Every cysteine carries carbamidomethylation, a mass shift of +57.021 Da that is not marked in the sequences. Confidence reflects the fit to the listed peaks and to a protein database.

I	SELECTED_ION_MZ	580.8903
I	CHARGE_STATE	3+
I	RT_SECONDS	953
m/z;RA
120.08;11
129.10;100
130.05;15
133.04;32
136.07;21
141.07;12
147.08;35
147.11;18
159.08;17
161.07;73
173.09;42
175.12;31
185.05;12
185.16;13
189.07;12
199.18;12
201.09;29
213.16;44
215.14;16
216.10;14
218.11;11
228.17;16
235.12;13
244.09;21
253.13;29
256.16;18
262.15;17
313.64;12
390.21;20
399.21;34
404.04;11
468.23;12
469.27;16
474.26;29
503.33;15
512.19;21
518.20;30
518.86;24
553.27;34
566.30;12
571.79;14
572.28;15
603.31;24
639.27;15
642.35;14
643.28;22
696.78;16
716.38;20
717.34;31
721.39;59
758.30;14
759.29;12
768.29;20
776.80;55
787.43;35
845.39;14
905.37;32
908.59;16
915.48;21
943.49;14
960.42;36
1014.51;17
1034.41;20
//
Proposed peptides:
- GMCDDKEFDEDHSR, probability 0.99
Chemical formula: C68H101N21O29S2
Theoretical neutral mass: 1739.6515 Da
Mass error: -1.4 ppm
Intensity explained: 29%
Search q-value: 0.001
Measured neutral mass: 1739.649 Da
Termini: one end was not made by the enzyme
Fragment ions: imm F at 120.08; imm C(cam) at 133.04; a2 at 161.07; y1 at 175.12; b2 at 189.07; y2 at 262.15; y3 at 399.21; y12 3+ at 518.20; y10 2+ at 639.27; y5 at 643.28; y11 2+ at 696.78; y6 at 758.30; y12-NH3 2+ at 768.29; y12 2+ at 776.80; y7 at 905.37; y8 at 1034.41

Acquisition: Digested with trypsin. These are HCD spectra acquired on Orbitrap Exploris 480.